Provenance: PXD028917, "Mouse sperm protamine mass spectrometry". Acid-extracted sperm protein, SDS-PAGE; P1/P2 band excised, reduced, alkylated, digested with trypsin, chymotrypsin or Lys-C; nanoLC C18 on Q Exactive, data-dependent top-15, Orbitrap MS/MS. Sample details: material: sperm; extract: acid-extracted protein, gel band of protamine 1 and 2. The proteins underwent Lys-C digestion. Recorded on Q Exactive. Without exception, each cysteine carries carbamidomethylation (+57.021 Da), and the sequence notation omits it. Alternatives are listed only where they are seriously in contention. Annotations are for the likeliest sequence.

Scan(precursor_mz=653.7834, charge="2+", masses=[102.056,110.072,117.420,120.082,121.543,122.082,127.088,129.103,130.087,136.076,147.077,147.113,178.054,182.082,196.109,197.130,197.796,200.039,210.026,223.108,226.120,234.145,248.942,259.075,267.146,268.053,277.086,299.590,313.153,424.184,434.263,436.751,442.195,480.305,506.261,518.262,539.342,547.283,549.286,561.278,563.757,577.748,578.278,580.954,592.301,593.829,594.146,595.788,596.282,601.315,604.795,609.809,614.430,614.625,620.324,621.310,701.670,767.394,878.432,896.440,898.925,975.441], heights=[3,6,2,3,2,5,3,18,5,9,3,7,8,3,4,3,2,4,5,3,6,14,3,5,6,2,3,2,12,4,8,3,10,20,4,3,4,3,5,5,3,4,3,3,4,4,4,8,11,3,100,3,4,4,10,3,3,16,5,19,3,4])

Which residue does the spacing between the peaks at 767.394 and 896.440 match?
The residue mass of glutamate (E) is 129.043, which matches the gap of 129.046.

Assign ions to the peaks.
* 147.113 = y1
* 234.145 = y2
* 434.263 = y4
* 549.286 = y5
* 620.324 = y6
* 767.394 = y7
* 896.440 = y8
* 129.103 = y1-H2O
* 130.087 = y1-NH3
* 878.432 = y8-H2O
* 547.283 = y10-H3PO4++
* 313.153 = b3-H3PO4
* 442.195 = b4-H3PO4
* 975.441 = b9-H3PO4
* 604.795 = prec-H3PO4++
* 102.056 = Imm-E
* 120.082 = Imm-F

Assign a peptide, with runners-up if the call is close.
DS(+79.97)KEFADSISK, almost certain